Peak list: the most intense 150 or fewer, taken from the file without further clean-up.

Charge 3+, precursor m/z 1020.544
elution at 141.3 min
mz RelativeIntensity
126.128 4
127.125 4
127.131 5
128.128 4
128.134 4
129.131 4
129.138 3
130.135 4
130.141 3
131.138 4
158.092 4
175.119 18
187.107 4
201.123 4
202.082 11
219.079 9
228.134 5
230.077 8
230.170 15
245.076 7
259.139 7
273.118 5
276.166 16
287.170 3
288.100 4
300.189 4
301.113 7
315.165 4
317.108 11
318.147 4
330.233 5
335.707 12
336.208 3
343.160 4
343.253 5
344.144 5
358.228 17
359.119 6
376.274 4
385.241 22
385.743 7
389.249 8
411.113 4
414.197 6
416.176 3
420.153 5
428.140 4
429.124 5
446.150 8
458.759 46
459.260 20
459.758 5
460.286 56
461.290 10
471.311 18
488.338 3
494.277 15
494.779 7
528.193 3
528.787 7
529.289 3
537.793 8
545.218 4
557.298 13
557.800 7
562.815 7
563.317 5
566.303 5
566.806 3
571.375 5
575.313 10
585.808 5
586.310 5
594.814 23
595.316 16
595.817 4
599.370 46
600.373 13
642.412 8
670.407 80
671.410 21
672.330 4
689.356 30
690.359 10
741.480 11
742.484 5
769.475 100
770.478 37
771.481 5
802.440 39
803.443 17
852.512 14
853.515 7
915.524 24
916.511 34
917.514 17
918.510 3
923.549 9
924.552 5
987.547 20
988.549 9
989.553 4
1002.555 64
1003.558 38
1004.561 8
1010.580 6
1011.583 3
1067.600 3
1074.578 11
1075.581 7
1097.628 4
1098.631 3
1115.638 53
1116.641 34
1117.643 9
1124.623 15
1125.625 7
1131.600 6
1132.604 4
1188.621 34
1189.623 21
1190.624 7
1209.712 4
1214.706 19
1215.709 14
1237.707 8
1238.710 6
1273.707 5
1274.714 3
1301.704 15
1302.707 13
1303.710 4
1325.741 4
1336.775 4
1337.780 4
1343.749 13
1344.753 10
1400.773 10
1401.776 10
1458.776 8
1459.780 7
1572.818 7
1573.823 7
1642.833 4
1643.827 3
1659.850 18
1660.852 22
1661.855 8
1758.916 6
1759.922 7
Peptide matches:
1. [TMT6plex]-QLQAVM[Oxidation]ASGGLVSNDEVLSLLNDAITR (secure, 99%)
Calculated mass: 3058.6172 Da | Cleavages seen: 26 of 26 | Protein match: Adenylate kinase 1 (Ak1, Q8IQG9) | Protein positions: 80-106 | Precursor neutral mass: 3058.610 Da | Residues whose order the peaks leave open: none
Ions assigned:
| m/z | ion |
|---|---|
| 769.475 | b(5) |
| 670.407 | b(4) |
| 1002.555 | y(9) |
| 460.286 | y(4) |
| 1115.638 | y(10) |
| 599.370 | b(3) |
| 802.440 | y(7) |
| 1003.558 | y(9) 13C |
| 770.478 | b(5) 13C |
| 1188.621 | b(10) |
| 916.511 | b(6) |
| 1116.641 | y(10) 13C |
| 689.356 | y(6) |
| 915.524 | y(8) |
| 1660.852 | y(15) 13C |
| 671.410 | b(4) 13C |
| 1189.623 | b(10) 13C |
| 987.547 | b(7) |
| 1214.706 | y(11) |
| 175.119 | y(1) |
| 1659.850 | y(15) |
| 471.311 | b(2) |
| 358.228 | b(1) |
| 917.514 | b(6) 13C |
| 803.443 | y(7) 13C |
| 276.166 | y(2) |
| 1124.623 | b(10)-CH4SO |
| 1301.704 | b(11) |
| 230.170 | tag ion |
| 1215.709 | y(11) 13C |
| 852.512 | b(6)-CH4SO |
| 1343.749 | y(12) |
| 557.298 | y(5)-H2O |
| 1302.707 | b(11) 13C |
| 600.373 | b(3) 13C |
| 741.480 | a(5) |
| 317.108 | int SND |
| 202.082 | int SN |
| 1074.578 | b(8) |
| 575.313 | y(5) |
| 1344.753 | y(12) 13C |
| 1401.776 | b(12) 13C |
| 461.290 | y(4) 13C |
| 1400.773 | b(12) |
| 690.359 | y(6) 13C |
| 1117.643 | y(10) 13C2 |
| 988.549 | b(7) 13C |
| 923.549 | b(7)-CH4SO |
| 219.079 | int M[Oxidation]A |
| 230.077 | int ND |
| 446.150 | int SNDE |
| 389.249 | y(3) |
| 1458.776 | y(13) |
| 1004.561 | y(9) 13C2 |
| 642.412 | a(4) |
| 1237.707 | b(11)-CH4SO |
| 1661.855 | y(15) 13C2 |
| 853.515 | b(6)-CH4SO 13C |
| 1075.581 | b(8) 13C |
| 1573.823 | y(14) 13C |
| 1759.922 | y(16) 13C |
| 259.139 | y(2)-NH3 |
| 301.113 | int NDA |
| 1125.625 | b(10)-CH4SO 13C |
| 1190.624 | b(10) 13C2 |
| 1572.818 | y(14) |
| 1459.780 | y(13) 13C |
| 245.076 | int DE |
| 1238.710 | b(11)-CH4SO 13C |
| 414.197 | int LNDA |
| 1758.916 | y(16) |
| 1131.600 | b(9) |
| 1010.580 | b(8)-CH4SO |
| 359.119 | int NDE |
| 571.375 | a(3) |
| 1273.707 | a(11) |
| 273.118 | int ASGG |
| 771.481 | b(5) 13C2 |
| 127.131 | reporter ion |
| 742.484 | a(5) 13C |
| 344.144 | int DEV |
| 228.134 | int LN |
| 924.552 | b(7)-CH4SO 13C |
| 330.233 | a(1) |
| 318.147 | int AVM[Oxidation] |
| 672.330 | y(6)-NH3 |
| 1642.833 | y(15)-NH3 |
| 1097.628 | y(10)-H2O |
| 129.131 | reporter ion |
| 128.134 | reporter ion |
| 128.128 | reporter ion |
| 1303.710 | b(11) 13C2 |
| 126.128 | reporter ion |
| 300.189 | int LVS |
| 1325.741 | y(12)-H2O |
| 1336.775 | b(12)-CH4SO |
| 1132.604 | b(9) 13C |
| 315.165 | int SGGL |
| 989.553 | b(7) 13C2 |
| 130.135 | reporter ion |
| 187.107 | int VS |
| 1337.780 | b(12)-CH4SO 13C |
| 158.092 | y(1)-NH3 |
| 127.125 | reporter ion |
| 201.123 | int LS |
| 131.138 | reporter ion |
| 343.160 | int LND |
| 416.176 | int VSND |
| 1643.827 | y(15)-NH3 13C |
| 129.138 | reporter ion |
| 1098.631 | y(10)-H2O 13C |
| 1011.583 | b(8)-CH4SO 13C |
| 130.141 | reporter ion |
| 918.510 | b(6) 13C2 |
| 1067.600 | b(9)-CH4SO |
| 1274.714 | a(11) 13C |

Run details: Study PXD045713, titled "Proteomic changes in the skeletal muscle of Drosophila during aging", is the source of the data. Sample organism: Drosophila melanogaster. The digesting enzyme was trypsin. Precursors were fragmented using HCD; instrument: Orbitrap Fusion.